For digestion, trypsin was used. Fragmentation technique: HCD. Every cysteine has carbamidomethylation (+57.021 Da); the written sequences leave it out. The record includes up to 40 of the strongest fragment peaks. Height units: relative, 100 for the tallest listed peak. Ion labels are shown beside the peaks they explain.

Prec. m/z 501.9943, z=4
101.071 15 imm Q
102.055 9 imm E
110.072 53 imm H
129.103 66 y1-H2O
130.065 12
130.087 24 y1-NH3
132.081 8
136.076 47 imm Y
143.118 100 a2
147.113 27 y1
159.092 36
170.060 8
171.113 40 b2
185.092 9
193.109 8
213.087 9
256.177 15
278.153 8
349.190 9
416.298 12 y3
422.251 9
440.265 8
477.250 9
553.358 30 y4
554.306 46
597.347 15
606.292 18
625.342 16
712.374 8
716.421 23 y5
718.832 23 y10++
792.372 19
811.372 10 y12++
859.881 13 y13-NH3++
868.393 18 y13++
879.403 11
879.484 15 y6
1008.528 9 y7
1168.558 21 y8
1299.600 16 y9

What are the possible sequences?
#1 VAVNGQHMCEYYHRLK (secure)